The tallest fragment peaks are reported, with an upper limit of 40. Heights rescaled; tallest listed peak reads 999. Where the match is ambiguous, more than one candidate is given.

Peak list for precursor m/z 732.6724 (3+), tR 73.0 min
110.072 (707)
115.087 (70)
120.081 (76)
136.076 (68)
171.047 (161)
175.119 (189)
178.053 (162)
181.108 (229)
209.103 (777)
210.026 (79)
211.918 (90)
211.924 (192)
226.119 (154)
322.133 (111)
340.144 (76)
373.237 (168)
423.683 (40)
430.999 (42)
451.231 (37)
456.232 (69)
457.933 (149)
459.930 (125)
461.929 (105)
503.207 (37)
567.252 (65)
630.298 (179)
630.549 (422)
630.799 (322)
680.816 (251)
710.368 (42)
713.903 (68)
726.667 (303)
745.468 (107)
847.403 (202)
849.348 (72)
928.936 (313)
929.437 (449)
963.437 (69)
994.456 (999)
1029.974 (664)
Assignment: HAMYC[+57.0215]NGLMEEDTVLTRR
ID confidence: 90%
Modifications: carbamidomethylation on C5
Chemical formula: C90H146N28O30S3
Cleavages seen: 7 of 17
From protein: BRCA1-A complex subunit RAP80 (UIMC1, Q96RL1)
Location: 520-537
Species: Homo sapiens
Observed mass: 2194.995 Da
Matched peaks: 110.072 = immonium H, 136.076 = immonium Y, 175.119 = y1, 181.108 = a2, 209.103 = b2, 322.133 = b3-H2O, 340.144 = b3, 373.237 = y6++, 503.207 = b4, 710.368 = y12++, 726.667 = parent-H2O+++, 745.468 = y6, 847.403 = y14++, 928.936 = y15++, 929.437 = y15++ M+1, 994.456 = y16++, 1029.974 = y17++

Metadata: Species sampled: Homo sapiens. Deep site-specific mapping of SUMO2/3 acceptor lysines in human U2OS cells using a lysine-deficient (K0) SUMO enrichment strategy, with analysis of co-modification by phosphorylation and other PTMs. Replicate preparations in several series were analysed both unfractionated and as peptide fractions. Sample details: strain: U2OS; material: cells; method: Q Exactive HF. Protein cleavage by trypsin. Tandem mass spectra were obtained by HCD.